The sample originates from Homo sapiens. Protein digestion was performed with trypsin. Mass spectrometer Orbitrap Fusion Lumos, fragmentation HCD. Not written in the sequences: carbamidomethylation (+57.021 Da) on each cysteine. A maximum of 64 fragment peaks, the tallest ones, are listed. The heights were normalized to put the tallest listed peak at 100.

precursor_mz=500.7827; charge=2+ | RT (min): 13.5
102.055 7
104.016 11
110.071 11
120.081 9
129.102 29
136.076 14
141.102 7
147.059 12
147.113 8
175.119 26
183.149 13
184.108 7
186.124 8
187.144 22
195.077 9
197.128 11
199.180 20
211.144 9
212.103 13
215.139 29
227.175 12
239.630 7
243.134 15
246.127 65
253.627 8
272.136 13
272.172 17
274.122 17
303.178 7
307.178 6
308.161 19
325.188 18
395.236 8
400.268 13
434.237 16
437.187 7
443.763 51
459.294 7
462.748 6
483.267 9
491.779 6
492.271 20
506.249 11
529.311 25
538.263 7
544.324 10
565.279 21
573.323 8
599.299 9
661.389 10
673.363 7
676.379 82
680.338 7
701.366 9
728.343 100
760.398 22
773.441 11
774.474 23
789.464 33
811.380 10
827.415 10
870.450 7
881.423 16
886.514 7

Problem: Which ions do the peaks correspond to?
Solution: immonium E (102.055) | immonium F (120.081) | y1 (175.119) | a2 (184.108) | b2-17 (195.077) | b2 (212.103) | y2 (272.172) | b3-18 (307.178) | b3-17 (308.161) | b3 (325.188) | y6^2+ (395.236) | y3 (400.268) | y7^2+ (443.763) | precursor-18^2+ (491.779) | precursor-17^2+ (492.271) | y4 (529.311) | y5 (676.379) | y6 (789.464) | y7 (886.514)

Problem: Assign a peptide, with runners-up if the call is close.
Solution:
1) NPLFEKPR: 99%

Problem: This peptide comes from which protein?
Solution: Unconventional myosin-Vc (MYO5C, Q9NQX4), residues 533 to 540.